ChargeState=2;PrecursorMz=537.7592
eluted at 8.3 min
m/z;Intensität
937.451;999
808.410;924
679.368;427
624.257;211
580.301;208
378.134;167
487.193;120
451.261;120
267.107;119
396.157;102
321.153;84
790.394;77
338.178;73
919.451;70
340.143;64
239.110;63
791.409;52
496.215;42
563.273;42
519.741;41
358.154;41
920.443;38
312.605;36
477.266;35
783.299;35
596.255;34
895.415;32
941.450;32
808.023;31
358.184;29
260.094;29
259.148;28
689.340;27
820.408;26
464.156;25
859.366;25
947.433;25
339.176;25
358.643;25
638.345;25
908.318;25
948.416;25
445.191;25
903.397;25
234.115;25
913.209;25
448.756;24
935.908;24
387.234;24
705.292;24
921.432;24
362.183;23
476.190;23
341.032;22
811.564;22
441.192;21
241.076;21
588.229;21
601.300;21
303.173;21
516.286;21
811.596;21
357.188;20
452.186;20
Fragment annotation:
338.178	y2 +YR
451.261	y3 +I
580.301	y4 +E
679.368	y5 +V
808.410	y6 +E
937.451	y7 +E
267.107	b2 +HE
624.257	b5 +EVE
321.153	y2-NH3
563.273	y4-NH3
790.394	y6-H2O
378.134	b3-H2O
239.110	a2
358.154	int EEV
ID: HEEVEIYR (prob. 0.99)
Chemical formula: C47H71N13O16; Calculated monoisotopic mass: 1073.5142 Da; Error: -9.6 ppm; Backbone bonds with an ion: 6 of 7; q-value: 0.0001; Residues the ladder does not order: Y7-R8

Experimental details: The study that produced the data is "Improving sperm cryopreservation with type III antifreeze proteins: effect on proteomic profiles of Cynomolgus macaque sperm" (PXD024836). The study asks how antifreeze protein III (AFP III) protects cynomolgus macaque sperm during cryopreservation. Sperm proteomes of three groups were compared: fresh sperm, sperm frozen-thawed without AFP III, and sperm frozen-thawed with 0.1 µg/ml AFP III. Conditions of this sample: organism: Macaca fascicularis; material: sperm. Cleaved with trypsin. The spectra were recorded on timsTOF Pro.